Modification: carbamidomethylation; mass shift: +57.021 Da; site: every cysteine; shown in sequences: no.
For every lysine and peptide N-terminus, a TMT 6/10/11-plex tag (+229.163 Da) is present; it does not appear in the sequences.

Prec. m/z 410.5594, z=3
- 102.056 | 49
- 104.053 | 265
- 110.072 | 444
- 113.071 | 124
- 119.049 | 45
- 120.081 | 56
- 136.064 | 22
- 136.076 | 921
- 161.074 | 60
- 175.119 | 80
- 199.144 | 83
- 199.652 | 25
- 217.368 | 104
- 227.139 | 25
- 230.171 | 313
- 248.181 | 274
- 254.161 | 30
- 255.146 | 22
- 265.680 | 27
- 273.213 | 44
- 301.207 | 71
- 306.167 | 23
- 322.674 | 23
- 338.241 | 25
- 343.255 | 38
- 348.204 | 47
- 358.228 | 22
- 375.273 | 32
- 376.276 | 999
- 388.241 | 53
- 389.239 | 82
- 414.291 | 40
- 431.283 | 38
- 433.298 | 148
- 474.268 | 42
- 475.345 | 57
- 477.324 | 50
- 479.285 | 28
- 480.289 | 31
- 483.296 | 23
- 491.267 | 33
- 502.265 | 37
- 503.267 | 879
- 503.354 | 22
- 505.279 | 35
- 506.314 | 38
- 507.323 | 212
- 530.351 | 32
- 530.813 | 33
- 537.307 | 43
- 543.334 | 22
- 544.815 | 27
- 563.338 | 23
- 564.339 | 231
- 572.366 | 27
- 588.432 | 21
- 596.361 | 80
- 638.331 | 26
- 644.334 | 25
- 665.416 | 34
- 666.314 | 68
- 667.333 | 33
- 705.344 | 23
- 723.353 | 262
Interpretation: ASDYGMK (99%)
PTMs: only the fixed ones
Elemental formula: C48[13C]8H90N10[15N]2O16S
Matched intensity: 57%
Protein match: Malectin (Mlec, Q5FVQ4)
Location: 78-84
Peak annotations: immonium M at 104.053 | immonium Y at 136.076 | tag ion at 230.171 | y2 2+ at 254.161 | a1 at 273.213 | b1 at 301.207 | y1 at 376.276 | b2 at 388.241 | b3 at 503.267 | y3 at 564.339 | b5-H2O at 705.344 | b5 at 723.353

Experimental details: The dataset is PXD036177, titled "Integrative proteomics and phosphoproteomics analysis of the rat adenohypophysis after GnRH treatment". The sample under study is from Rattus norvegicus. Recorded for this sample: material: adenohypophysis; multiplexed conditions: negative control and GnRH (gonadorelin) treated. Protease used: trypsin. The peptide ions were fragmented by HCD; the mass spectrometer was Q Exactive HF.